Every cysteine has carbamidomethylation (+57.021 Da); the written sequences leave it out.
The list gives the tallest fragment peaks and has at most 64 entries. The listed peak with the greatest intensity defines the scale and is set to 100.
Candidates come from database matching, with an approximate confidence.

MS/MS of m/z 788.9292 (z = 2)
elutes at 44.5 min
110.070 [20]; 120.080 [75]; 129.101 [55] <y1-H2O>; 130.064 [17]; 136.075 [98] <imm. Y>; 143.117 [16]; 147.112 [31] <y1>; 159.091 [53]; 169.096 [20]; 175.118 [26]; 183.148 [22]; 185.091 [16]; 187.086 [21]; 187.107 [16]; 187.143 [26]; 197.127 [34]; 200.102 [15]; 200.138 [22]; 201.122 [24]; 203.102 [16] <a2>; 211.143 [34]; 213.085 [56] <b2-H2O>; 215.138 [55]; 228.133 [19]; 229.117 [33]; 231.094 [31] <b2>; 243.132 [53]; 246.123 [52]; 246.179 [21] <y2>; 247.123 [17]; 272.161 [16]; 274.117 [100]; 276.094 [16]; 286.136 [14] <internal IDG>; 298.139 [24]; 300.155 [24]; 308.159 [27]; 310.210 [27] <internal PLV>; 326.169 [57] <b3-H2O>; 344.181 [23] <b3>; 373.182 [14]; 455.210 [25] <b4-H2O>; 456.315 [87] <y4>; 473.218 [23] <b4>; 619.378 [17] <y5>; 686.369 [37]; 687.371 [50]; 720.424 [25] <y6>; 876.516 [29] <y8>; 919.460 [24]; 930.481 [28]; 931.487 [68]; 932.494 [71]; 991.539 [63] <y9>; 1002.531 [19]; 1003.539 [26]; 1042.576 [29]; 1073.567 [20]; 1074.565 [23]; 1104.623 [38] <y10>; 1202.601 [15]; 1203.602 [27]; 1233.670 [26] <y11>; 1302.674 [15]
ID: ETIEIDGVTYPLVK [very strong, 99%]
Molecular formula: C72H117N15O24
Mass error: +2.7 ppm
Matched intensity: 36%
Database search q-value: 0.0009
Neutral mass: 1575.844 Da
Order not fixed by the main ion series: E1-T2, G7-V8, P11-L12

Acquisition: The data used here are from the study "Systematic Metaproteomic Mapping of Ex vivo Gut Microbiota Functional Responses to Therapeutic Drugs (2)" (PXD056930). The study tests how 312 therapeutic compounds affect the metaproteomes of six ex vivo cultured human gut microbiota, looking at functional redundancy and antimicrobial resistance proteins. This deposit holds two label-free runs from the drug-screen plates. Conditions of this sample: organism: human gut metagenome; material: feces (ex vivo cultured gut microbiota). The proteins underwent trypsin digestion. Fragmentation was carried out by HCD, with Orbitrap Exploris 480 as the instrument.